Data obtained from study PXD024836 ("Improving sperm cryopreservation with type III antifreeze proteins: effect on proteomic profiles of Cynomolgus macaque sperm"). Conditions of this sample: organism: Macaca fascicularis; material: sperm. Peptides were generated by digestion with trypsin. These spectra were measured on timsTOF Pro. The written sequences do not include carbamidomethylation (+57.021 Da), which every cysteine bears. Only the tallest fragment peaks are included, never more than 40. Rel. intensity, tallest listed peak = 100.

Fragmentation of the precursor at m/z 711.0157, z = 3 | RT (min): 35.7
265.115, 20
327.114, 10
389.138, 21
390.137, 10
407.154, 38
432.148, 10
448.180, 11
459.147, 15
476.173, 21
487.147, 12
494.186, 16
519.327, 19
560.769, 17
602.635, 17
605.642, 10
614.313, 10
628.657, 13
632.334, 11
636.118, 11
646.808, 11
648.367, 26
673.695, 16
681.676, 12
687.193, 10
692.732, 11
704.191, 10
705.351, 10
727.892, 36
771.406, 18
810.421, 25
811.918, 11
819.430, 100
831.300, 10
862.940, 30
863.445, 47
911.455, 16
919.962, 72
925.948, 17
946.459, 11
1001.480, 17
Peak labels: 265.115 -> a2; 389.138 -> b3-H2O; 407.154 -> b3; 476.173 -> b4-H2O; 494.186 -> b4; 519.327 -> y4; 648.367 -> y5; 705.351 -> precursor-NH3+++; 810.421 -> y13-H2O++; 819.430 -> y13++; 862.940 -> y14++; 863.445 -> y14++ isotope; 911.455 -> y15-NH3++; 919.962 -> y15++
Possible peptides:
#1 EYNSPSFRPEYIEFKPK	90%
Mods: none; Molecular formula: C100H143N23O29; Calculated mass: 2130.0422 Da; Backbone bonds with an ion: 5 of 16; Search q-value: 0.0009; Precursor neutral mass: 2130.025 Da; Stretches of unproven order: E1-Y2, P5-I12, F14-K17